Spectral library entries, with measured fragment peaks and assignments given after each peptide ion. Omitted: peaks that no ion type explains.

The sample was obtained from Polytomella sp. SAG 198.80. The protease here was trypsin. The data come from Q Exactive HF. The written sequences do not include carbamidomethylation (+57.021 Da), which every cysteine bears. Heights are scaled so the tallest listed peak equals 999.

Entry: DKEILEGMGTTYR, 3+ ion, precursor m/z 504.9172
136.0760=48 <imm Y>
175.1192=142 <y1>
226.1188=45 <b2-H2O>
290.1467=252 <y5-H2O^2>
338.1829=58 <y2>
439.2303=125 <y3>
468.2443=51 <b4-H2O>
486.2561=126 <b4>
540.2780=147 <y4>
579.2893=280 <y5-H2O>
597.2985=999 <y5>
785.3635=368 <y7>
914.4047=99 <y8>
How sure: near certain

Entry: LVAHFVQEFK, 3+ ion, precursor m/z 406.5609
110.0715=93 <imm H>
120.0810=130 <imm F>
129.1023=100 <y1-H2O>
130.0865=53 <y1-NH3>
147.1129=99 <y1>
181.1089=47 <AH-CO internal>
185.1649=159 <a2>
209.1037=173 <AH internal>
213.1596=37 <b2>
257.1385=43 <HF-CO internal>
258.1086=51 <QE internal>
276.1703=44 <y2-H2O>
285.1338=79 <HF internal>
294.1815=260 <y2>
308.1717=113 <VAH internal>
356.1727=162 <AHF internal>
384.2037=46 <HFV internal>
423.2238=56 <y3>
455.2396=125 <VAHF internal>
467.7425=340 <y7^2>
503.2621=75 <y8^2>
504.2472=105 <FVQE internal>
534.2568=214 <y4-NH3>
551.2809=125 <y4>
650.3498=327 <y5>
797.4179=999 <y6>
934.4712=97 <y7>
How sure: near certain

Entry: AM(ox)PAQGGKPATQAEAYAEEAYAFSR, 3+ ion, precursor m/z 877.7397
219.0789=32 <b2>
297.1541=38 <PAQ internal>
409.2182=51 <y3>
539.2903=122 <PAQGGK internal>
568.7847=51 <b12-H2O^2>
604.3080=75 <b13-H2O^2>
643.3194=96 <y5>
714.3563=191 <y6>
843.3975=282 <y7>
954.4179=60 <y8-H2O>
972.4431=394 <y8>
1043.4777=601 <y9>
1206.5496=896 <y10>
1277.5852=513 <y11>
1406.6132=264 <y12>
1477.6635=312 <y13>
1874.8606=999 <y17>
How sure: near certain

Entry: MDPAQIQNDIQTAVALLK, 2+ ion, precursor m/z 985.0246
260.1962=41 <y2>
284.1236=41 <DPA internal>
297.1551=343 <PAQ internal>
344.1261=37 <b3>
373.2798=56 <y3>
410.2392=87 <PAQI internal>
412.1820=60 <DPAQ internal>
415.1632=60 <b4>
444.3170=182 <y4>
471.2144=49 <IQND internal>
538.2971=55 <PAQIQ internal>
543.2226=256 <b5>
543.3813=100 <y5>
584.3321=45 <y11-H2O^2>
614.4203=104 <y6>
656.3044=184 <b6>
715.4684=169 <y7>
768.9363=52 <y14-H2O^2>
826.5037=54 <y8-NH3>
843.5282=246 <y8>
861.9828=127 <y16^2>
956.6102=215 <y9>
1071.6346=243 <y10>
1185.6807=684 <y11>
1296.7146=588 <y12-NH3>
1313.7411=999 <y12>
1426.8236=863 <y13>
1537.8407=157 <y14-NH3>
1554.8652=185 <y14>
How sure: near certain

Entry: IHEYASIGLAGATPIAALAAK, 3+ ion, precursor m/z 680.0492
136.0757=47 <imm Y>
251.1494=35 <b2>
353.2180=75 <PIAA internal>
377.7440=66 <y8^2>
380.1936=79 <b3>
427.2169=47 <b8-H2O^2>
466.3037=41 <PIAAL internal>
473.3082=38 <y5>
492.7690=31 <b9^2>
537.3387=54 <PIAALA internal>
543.2620=76 <b4>
544.3441=118 <y6>
614.2958=116 <b5>
683.3138=267 <b6-H2O>
701.3256=280 <b6>
754.4792=645 <y8>
774.4025=270 <b16-H2O^2>
796.3973=135 <b7-H2O>
814.4056=56 <b7>
843.4338=78 <a8>
853.4231=219 <b8-H2O>
855.5306=173 <y9>
871.4299=999 <b8>
983.5717=431 <y11>
How sure: near certain